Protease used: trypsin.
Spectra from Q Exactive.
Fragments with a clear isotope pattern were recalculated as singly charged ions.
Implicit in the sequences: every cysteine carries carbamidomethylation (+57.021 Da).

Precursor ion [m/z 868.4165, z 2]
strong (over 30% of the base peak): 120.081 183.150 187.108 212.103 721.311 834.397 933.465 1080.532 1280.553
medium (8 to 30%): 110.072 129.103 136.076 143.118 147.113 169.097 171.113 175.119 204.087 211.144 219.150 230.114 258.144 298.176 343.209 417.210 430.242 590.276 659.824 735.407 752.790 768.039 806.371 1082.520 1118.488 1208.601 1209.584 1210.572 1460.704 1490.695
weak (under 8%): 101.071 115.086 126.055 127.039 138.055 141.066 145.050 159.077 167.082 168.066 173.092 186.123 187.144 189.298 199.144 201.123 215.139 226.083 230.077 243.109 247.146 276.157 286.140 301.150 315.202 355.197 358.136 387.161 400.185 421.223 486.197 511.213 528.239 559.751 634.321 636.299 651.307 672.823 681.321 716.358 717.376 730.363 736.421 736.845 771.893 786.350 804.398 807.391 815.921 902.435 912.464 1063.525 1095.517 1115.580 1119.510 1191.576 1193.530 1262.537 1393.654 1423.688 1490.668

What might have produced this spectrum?
#1 AVDNQQFVIMCSPAR (0.99)

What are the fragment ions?
y1 175.119 | y3 343.209 | y4 430.242 | y5 590.276 | y6 721.311 | y7 834.397 | y8 933.465 | y9 1080.532 | y10 1208.601 | b2 171.113 | b3 286.140 | b4 400.185 | b5 528.239 | b8 902.435 | b13 1490.668 | y10-NH3 1191.576 | y11-H2O^2 659.824 | b5-NH3 511.213 | b7-NH3 786.350 | a2 143.118 | a3 258.144 | int(PA) 169.097 | int(FV-CO) 219.150 | int(DN) 230.077 | int(NQ) 243.109 | int(FV) 247.146 | int(DNQ) 358.136 | int(DNQQ) 486.197 | immonium Q 101.071 | immonium F 120.081

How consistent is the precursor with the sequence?
Error in ppm: +0.2 (calculated m/z 868.4164).

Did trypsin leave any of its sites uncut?
None present.